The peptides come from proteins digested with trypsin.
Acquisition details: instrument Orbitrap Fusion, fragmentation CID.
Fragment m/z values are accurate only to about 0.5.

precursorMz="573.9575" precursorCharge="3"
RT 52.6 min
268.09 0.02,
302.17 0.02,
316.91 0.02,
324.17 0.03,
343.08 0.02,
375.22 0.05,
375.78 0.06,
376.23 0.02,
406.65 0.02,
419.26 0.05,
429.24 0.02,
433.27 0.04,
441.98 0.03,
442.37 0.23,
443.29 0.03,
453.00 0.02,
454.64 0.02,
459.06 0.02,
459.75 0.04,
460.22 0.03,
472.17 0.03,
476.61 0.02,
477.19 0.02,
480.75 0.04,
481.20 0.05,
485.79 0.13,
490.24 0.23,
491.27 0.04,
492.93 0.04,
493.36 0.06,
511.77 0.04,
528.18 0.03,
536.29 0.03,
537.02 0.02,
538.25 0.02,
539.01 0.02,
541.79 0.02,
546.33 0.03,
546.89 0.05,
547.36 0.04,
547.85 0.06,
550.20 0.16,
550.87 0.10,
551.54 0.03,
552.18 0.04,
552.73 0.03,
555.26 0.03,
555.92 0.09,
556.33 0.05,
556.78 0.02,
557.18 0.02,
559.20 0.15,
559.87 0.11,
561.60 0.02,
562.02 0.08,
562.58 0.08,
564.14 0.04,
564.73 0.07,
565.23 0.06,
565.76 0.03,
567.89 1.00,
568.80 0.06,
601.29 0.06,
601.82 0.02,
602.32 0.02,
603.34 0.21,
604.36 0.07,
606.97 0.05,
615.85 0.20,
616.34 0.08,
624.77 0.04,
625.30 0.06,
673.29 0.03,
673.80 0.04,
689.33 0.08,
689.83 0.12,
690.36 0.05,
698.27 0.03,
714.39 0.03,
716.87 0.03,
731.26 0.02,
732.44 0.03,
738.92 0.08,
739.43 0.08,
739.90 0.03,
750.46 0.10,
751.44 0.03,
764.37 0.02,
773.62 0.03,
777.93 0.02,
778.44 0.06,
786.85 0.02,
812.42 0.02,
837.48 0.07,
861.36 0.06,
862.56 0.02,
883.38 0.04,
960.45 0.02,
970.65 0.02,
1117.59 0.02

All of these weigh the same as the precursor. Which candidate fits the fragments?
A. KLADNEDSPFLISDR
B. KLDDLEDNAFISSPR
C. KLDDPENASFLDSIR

Select C (KLDDPENASFLDSIR). Ion matches (b and y): 13 for A, 7 for B and 27 for C.

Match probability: 99%
What each peak is: y3 at 375.22; y7++ at 419.26; b8++ at 442.37; b9++ at 485.79; y4 at 490.24; y4 13C at 491.27; y9++ at 511.77; b10-H2O++ at 550.20; b10++ at 559.20; y5 at 603.34; y5 13C at 604.36; b11++ or y11-H2O++ at 615.85; y11++ at 624.77; b6 at 698.27; b13++ at 716.87; y6-H2O at 732.44; y6 at 750.46; y6 13C at 751.44; b7 at 812.42; y7 at 837.48; b8 at 883.38; b10 at 1117.59